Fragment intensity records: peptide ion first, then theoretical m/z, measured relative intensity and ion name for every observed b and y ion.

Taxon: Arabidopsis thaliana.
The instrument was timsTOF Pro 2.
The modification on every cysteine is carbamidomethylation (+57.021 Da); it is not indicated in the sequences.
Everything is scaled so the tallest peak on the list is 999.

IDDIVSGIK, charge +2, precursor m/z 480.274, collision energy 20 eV
503.319   694 <y5>
556.298   347 <b5>
616.403   259 <y6>
731.430   999 <y7>
846.457   711 <y8>

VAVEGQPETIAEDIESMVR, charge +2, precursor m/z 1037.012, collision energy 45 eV
270.181   999 <b3>
456.245   370 <b5>
492.260   447 <y4>
584.304   629 <b6>
621.302   382 <y5>
810.399   405 <b8>
849.413   323 <y7>
911.447   288 <b9>
978.456   470 <y8>
1049.493   400 <y9>
1095.568   370 <b11>
1162.577   470 <y10>
1224.611   611 <b12>
1263.625   176 <y11>
1489.720   294 <y13>
1617.779   464 <y14>

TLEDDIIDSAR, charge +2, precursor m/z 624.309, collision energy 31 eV
246.156   535 <y2>
333.188   458 <y3>
448.215   735 <y4>
459.209   640 <b4>
561.299   999 <y5>
574.235   405 <b5>
674.383   564 <y6>
789.410   552 <y7>
800.404   835 <b7>
904.437   359 <y8>
1033.480   335 <y9>
1146.564   311 <y10>

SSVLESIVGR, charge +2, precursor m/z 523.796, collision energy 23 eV
331.209   400 <y3>
444.293   455 <y4>
531.325   999 <y5>
660.367   434 <y6>
716.383   730 <b7>
773.452   482 <y7>
959.552   62 <y9>